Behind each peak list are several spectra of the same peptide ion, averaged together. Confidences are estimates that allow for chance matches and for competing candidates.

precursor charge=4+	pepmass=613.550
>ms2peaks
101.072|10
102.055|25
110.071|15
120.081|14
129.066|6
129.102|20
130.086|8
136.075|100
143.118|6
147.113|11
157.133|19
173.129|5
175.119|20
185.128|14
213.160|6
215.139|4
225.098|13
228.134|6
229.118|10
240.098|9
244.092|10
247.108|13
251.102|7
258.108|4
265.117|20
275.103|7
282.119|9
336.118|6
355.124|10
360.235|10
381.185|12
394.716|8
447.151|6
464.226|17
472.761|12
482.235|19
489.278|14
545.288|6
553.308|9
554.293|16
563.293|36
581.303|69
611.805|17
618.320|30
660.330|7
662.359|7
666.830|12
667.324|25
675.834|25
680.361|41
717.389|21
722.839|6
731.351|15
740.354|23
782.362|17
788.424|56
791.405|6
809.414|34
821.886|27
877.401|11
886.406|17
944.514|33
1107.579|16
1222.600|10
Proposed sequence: SHGVTVVEYEQDYGVAVEEGRK, confident
Formula: C106H163N29O38
Cleavages seen: 18 of 21
From protein: D-serine dehydratase (dsdA, P00926)
Organism: Escherichia coli
Order not fixed by the main ion series: S1-H2, G14-V15, G20-R21
Peak assignments: {"136.075": "Imm-Y", "581.303": "b(6)", "788.424": "y(7)", "563.293": "b(6)-H2O", "809.414": "b(8)", "944.514": "y(9)", "618.320": "y(5)", "821.886": "y(14)++", "667.324": "y(12)-NH3++", "675.834": "y(12)++", "102.055": "Imm-E", "740.354": "y(13)++", "717.389": "y(6)", "129.102": "y(1)-H2O", "482.235": "b(5)", "464.226": "b(5)-H2O", "886.406": "y(15)++", "611.805": "y(11)++", "1107.579": "y(10)", "554.293": "y(10)++", "110.071": "Imm-H", "731.351": "y(13)-H2O++", "489.278": "y(4)", "225.098": "b(2)", "381.185": "b(4)", "666.830": "y(12)-H2O++", "472.761": "y(9)++", "147.113": "y(1)", "877.401": "y(15)-H2O++", "101.072": "Imm-Q", "1222.600": "y(11)", "229.118": "internal VE", "360.235": "y(3)", "244.092": "internal QD", "240.098": "internal EQ-H2O", "282.119": "b(3)", "553.308": "a(6)", "130.086": "y(1)-NH3", "394.716": "y(7)++", "662.359": "b(7)-H2O", "336.118": "internal DYG", "791.405": "b(8)-H2O", "545.288": "y(10)-H2O++", "228.134": "internal GVA", "258.108": "internal EQ"}

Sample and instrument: Sample from Escherichia coli. Which fragmentation method? HCD.